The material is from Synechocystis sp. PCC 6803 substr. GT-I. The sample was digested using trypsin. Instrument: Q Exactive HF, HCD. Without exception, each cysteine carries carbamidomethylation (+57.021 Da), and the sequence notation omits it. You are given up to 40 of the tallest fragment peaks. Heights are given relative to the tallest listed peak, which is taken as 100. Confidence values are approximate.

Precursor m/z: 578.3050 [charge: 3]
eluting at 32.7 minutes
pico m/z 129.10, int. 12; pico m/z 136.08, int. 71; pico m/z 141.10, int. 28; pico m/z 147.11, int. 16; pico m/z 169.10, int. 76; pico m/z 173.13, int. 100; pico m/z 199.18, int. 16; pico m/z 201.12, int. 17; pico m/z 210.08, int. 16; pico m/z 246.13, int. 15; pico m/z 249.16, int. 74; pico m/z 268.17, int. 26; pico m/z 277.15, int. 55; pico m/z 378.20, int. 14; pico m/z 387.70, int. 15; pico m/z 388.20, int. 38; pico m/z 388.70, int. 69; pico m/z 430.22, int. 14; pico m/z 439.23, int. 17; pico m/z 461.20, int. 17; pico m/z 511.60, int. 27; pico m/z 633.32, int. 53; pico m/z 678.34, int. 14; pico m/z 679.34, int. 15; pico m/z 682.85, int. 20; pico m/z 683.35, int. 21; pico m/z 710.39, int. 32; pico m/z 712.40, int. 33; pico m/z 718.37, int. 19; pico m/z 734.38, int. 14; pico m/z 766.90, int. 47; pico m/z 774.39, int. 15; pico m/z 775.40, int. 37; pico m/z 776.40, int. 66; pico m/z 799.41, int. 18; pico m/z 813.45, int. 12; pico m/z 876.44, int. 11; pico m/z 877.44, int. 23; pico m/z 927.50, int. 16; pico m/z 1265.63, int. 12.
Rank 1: TVPAVPYRDPNNYVK
Certainty: 0.90
Other possibilities: none in contention
Error: -0.7 ppm
Bond coverage: 6 of 14
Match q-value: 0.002
Protein's organism: Synechocystis sp.
Neutral mass: 1731.893 Da
Order not shown by the fragments: T1-V2, P6-D9, P10-V14
Marked peaks: 147.11: y(1); 734.38: y(6); 1265.63: y(10); 633.32: y(10) 2+; 682.85: y(11) 2+; 718.37: y(12) 2+; 766.90: y(13) 2+; 511.60: y(13) 3+; 201.12: b(2); 129.10: y(1)-H2O; 173.13: a(2); 268.17: int. VPA; 136.08: Y immonium; 683.35: y(11) 2+ M+1